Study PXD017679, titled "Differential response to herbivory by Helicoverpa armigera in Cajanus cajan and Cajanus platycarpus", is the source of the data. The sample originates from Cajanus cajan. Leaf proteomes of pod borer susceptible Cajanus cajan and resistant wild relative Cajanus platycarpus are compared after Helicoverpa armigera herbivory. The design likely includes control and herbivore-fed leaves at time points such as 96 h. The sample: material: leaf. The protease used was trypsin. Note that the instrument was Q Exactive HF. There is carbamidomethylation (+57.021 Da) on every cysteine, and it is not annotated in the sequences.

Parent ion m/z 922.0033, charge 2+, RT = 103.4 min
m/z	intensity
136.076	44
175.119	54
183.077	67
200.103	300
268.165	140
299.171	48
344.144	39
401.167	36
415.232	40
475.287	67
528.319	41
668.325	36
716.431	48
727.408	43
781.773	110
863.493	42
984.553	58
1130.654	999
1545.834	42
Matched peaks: y5 (475.287), y7 +LQ (716.431), y8 +F (863.493), y11 +PGI (1130.654), b2 +AQ (200.103), b3 +V (299.171), b2-NH3 (183.077), int GIP (268.165), int VED (344.144), int VEDG (401.167), int PGIF (415.232), int PGIFL (528.319)
Best match: AQVEDGIPGIFLQASGIK
Confidence in the match: 90%
Formula: C83H135N21O26 | Precursor error: +1.8 ppm | Intensity explained: 83% | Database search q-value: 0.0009 | Source protein: Protein TRIGALACTOSYLDIACYLGLYCEROL 4, chloroplastic (KK1_016863, A0A151T5M7) | Position in protein: 312-329 | Species: Cajanus cajan | Measured neutral mass: 1841.992 Da